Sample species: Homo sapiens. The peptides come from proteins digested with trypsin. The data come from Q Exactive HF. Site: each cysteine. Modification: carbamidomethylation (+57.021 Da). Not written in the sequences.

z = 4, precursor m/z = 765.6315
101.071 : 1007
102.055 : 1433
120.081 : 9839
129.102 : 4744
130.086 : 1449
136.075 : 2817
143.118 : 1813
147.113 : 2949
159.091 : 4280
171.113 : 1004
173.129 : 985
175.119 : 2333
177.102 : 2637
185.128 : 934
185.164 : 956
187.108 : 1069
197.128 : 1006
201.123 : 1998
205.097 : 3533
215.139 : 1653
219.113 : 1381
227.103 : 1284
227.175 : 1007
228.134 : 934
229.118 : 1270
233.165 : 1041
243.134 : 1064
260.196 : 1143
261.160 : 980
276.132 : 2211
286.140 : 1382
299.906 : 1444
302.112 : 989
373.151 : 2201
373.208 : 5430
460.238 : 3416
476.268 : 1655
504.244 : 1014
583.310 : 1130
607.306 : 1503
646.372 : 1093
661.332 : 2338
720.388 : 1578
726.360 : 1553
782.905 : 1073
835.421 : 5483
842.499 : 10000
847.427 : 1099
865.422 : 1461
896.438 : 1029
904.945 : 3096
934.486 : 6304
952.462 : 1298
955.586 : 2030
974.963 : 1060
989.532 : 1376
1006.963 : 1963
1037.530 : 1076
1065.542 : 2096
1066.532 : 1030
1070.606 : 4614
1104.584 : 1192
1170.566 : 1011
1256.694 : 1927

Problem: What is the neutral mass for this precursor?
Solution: Mass (neutral) 3058.497 Da, computed as (m/z − 1.00728) × 4.

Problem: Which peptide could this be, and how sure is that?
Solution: FRIEDGFSLKEQ[Deamidated]LQ[Deamidated]DM[Oxidation]GLVDLFSPEK
Certainty: 95%

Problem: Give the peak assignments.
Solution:
| m/z | ion |
|---|---|
| 147.113 | y1 +K |
| 373.208 | y3 +PE |
| 187.108 | y3^2 |
| 460.238 | y4 +S |
| 607.306 | y5 +F |
| 720.388 | y6 +L |
| 835.421 | y7 +D |
| 934.486 | y8 +V |
| 1104.584 | y10 +GL |
| 661.332 | b5 |
| 865.422 | b7 +GF |
| 952.462 | b8 +S |
| 1065.542 | b9 +L |
| 726.360 | b12^2 +KEQ[Deamidated] |
| 782.905 | b13^2 +L |
| 847.427 | b14^2 +Q[Deamidated] |
| 904.945 | b15^2 +D |
| 1006.963 | b17^2 +M[Oxidation]G |
| 1170.566 | b20^2 +LVD |
| 896.438 | b23^3 +LFS |
| 129.102 | y1-H2O |
| 130.086 | y1-NH3 |
| 143.118 | GL-CO internal |
| 171.113 | GL internal |
| 173.129 | SL-CO internal |
| 177.102 | GF-CO internal |
| 201.123 | SL internal |
| 205.097 | GF internal |
| 215.139 | IE-CO internal |
| 227.103 | PE internal |
| 229.118 | DL internal |
| 233.165 | LF-CO internal |
| 243.134 | IE internal |
| 261.160 | LF internal |
| 102.055 | Imm-E |
| 120.081 | Imm-F |